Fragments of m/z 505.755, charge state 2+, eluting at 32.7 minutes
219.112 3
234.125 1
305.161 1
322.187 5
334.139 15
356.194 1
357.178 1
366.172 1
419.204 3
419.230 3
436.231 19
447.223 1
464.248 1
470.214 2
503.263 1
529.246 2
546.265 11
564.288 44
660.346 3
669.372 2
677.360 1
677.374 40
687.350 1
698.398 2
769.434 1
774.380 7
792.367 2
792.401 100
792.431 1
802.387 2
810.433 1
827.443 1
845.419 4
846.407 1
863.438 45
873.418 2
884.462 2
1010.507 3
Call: FADLQNFR, confident
Modified residues: none | Molecular formula: C46H67N13O13 | Theoretical neutral mass: 1009.4981 Da | Explained intensity: 87% | Backbone bonds with an ion: 6 of 7 | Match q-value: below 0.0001 | From protein: Arginine--tRNA ligase (argS, B8H4W0) | Observed mass: 1009.495 Da | Residues the ladder does not order: F7-R8
Peak assignments:
219.112 3 b2
234.125 1 none
305.161 1 y2-NH3
322.187 5 y2
334.139 15 b3
356.194 1 internal-LQN
357.178 1 internal-DLQ
366.172 1 none
419.204 3 y3-NH3
419.230 3 a4
436.231 19 y3
447.223 1 b4
464.248 1 none
470.214 2 none
503.263 1 internal-LQNF
529.246 2 none
546.265 11 none
564.288 44 y4
660.346 3 y5-NH3
669.372 2 none
677.360 1 none
677.374 40 y5
687.350 1 none
698.398 2 none
769.434 1 none
774.380 7 none
792.367 2 none
792.401 100 y6
792.431 1 none
802.387 2 none
810.433 1 none
827.443 1 none
845.419 4 y7-H2O
846.407 1 y7-NH3
863.438 45 y7
873.418 2 none
884.462 2 none
1010.507 3 precursor

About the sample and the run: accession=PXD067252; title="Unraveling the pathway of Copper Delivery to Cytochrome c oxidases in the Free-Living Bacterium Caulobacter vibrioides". The analysed material came from Caulobacter vibrioides NA1000. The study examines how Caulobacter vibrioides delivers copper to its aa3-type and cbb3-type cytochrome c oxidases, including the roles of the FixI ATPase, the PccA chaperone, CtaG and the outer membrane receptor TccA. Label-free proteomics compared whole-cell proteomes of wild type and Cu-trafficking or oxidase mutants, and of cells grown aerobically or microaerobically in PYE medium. Experimental condition: strain: NA1000; material: whole cells. Cleaved with trypsin. Source instrument: timsTOF Pro.